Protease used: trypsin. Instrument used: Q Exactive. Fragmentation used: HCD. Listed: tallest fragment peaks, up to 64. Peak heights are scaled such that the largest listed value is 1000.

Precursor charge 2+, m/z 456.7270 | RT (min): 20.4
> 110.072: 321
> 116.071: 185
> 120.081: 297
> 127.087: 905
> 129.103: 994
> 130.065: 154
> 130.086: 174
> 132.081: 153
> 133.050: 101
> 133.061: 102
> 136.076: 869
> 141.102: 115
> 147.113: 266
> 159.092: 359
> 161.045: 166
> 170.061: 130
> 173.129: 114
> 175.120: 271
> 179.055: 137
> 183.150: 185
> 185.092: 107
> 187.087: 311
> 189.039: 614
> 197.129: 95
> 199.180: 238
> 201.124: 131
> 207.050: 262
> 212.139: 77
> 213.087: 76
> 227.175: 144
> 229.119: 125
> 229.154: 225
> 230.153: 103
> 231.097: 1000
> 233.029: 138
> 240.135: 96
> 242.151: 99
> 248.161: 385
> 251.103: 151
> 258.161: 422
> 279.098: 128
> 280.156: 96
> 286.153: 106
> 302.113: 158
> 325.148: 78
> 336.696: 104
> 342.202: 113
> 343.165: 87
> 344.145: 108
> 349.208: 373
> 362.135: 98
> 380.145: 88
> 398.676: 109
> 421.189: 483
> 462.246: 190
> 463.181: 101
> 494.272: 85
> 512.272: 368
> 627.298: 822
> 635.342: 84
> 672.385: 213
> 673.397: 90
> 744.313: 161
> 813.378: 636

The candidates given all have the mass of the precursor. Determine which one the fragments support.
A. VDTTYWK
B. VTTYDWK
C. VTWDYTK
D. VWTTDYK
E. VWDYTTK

Answer: E

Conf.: 99%
Annotation: {"129.103": "y1-H2O", "136.076": "imm(Y)", "627.298": "y5", "813.378": "y6", "258.161": "a2", "248.161": "y2", "349.208": "y3", "512.272": "y4", "159.092": "imm(W)", "147.113": "y1", "130.086": "y1-NH3", "398.676": "y6-NH3++", "286.153": "b2", "230.153": "y2-H2O", "362.135": "internal DYT-H2O", "380.145": "internal DYT"}